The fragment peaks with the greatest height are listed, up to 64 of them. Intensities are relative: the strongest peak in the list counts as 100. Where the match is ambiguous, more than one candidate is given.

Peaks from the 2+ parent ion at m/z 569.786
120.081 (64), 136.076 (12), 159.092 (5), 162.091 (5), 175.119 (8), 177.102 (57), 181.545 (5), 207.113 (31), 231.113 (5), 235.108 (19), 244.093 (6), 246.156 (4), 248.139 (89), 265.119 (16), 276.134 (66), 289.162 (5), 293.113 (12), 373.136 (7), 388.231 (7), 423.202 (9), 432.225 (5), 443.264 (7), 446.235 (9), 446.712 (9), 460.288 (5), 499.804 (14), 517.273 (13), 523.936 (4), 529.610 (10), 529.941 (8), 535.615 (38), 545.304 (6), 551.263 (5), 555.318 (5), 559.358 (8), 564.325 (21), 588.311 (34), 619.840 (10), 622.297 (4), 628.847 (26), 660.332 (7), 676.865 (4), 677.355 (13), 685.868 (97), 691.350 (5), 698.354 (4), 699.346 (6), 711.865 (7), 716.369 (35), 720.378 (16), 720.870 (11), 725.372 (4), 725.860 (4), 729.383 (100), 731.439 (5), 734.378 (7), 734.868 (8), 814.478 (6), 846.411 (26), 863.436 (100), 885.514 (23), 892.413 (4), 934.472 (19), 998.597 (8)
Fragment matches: y1 175.119 | y2 289.162 | y3 388.231 | y4 517.273 | y5 588.311 | y6 716.369 | y7 863.436 | y7(2+) 432.225 | y8 934.472 | b2 276.134 | b3 423.202 | b4 551.263 | b5 622.297 | y6-18 698.354 | y6-17 699.346 | y7-17 846.411 | a1 177.102 | a2 248.139 | Imm-F 120.081
Candidate: (cam)-FAFQAEVNR
How sure: 85%
Other contenders: none
PTMs: carbamidomethylation on the N-terminus
Formula: C51H75N15O15
Theoretical neutral mass: 1137.5567 Da
Share of listed intensity explained: 47%
Bonds covered: 8 of 8
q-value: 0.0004
Species: Mus musculus
Observed mass: 1137.557 Da

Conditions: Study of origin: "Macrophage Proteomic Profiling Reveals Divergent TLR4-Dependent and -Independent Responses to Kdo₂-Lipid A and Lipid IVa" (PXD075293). The material is from Mus musculus. Sample details: strain: immortalized bone-marrow-derived macrophages (iBMDM); material: cells; genotype: wild type; treatment: Pam3CSK4 priming then transfected Kdo2-lipid A (double stimulation); time: 6 h priming then 24 h transfection. Proteins were subjected to digestion with trypsin. Mass spectrometer LTQ Orbitrap Elite, fragmentation HCD.